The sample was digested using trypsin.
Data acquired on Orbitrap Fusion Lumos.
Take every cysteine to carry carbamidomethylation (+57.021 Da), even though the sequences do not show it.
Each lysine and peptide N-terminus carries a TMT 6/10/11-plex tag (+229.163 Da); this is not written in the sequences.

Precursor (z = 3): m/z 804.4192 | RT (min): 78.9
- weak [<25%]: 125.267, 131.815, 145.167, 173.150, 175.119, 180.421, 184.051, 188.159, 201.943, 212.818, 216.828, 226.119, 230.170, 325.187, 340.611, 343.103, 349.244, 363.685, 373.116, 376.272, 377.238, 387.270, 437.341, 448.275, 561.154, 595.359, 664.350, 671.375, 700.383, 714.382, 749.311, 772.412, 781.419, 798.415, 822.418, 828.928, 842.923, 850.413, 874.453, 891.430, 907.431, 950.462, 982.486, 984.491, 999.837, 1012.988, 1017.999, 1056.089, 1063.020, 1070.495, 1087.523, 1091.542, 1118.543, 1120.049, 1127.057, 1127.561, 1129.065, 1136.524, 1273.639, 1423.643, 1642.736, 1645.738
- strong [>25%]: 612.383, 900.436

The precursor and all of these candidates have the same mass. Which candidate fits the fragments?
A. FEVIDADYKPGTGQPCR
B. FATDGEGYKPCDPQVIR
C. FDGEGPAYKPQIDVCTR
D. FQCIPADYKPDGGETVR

Answer: B, FATDGEGYKPCDPQVIR.

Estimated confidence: near certain
Ion assignments: 612.383 -> y5, 900.436 -> b12++, 230.170 -> cleaved tag, 714.382 -> b9++, 664.350 -> b4, 984.491 -> y8, 175.119 -> y1, 874.453 -> y13++, 377.238 -> b1, 850.413 -> b6, 907.431 -> b7, 1012.988 -> b14++, 772.412 -> y11-H2O++, 781.419 -> y11++, 448.275 -> b2, 595.359 -> y5-NH3, 325.187 -> internal PQV, 349.244 -> a1, 1017.999 -> y16++, 373.116 -> internal PCD, 842.923 -> b11++, 798.415 -> prec-H2O+++, 671.375 -> y9++, 822.418 -> a6, 387.270 -> y3, 982.486 -> y15++, 891.430 -> b12-H2O++, 226.119 -> internal PQ, 1070.495 -> b8